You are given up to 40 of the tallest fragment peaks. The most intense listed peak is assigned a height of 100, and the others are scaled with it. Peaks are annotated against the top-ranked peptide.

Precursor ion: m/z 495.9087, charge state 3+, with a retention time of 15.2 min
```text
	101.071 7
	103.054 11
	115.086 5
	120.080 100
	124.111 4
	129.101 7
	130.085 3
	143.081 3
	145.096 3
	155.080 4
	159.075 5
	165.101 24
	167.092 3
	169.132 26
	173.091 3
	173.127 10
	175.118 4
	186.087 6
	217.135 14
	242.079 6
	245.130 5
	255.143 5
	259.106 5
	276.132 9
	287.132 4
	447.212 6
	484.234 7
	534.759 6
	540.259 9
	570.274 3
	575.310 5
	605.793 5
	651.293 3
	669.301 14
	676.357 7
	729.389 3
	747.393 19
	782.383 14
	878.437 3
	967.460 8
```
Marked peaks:
- 175.12: y1 +R
- 540.26: y4 +NH[+57.0215]G
- 669.30: y5 +E
- 782.38: y6 +L
- 967.46: y8 +GQ
- 484.23: y8²⁺
- 534.76: y9²⁺ +T
- 570.27: y10²⁺ +A
- 605.79: y11²⁺ +A
- 276.13: b2 +FQ
- 651.29: y5-H2O
- 447.21: y7-NH3²⁺
- 259.11: b2-NH3
- 115.09: int AA-CO
- 143.08: int AA
- 145.10: int AT-CO
- 155.08: int AT-H2O
- 159.08: int TG
- 173.09: int AT
- 186.09: int GQ
- 287.13: int TGQ
- 101.07: Q immonium
- 120.08: F immonium
Putative peptide: FQAATGQLENH[+57.0215]GR
ID confidence: 70%
Observed mass: 1484.704 Da

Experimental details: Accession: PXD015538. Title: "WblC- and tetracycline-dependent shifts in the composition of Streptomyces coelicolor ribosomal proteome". organism=Streptomyces coelicolor A3(2). Conditions of this sample: strain: A3(2); material: 70S ribosome fraction; genotype: wblC deletion mutant; treatment: tetracycline; dose: 0.25 µg/ml; time: 2 h. Digestion: trypsin. MS2 spectra: HCD, acquired on Q Exactive.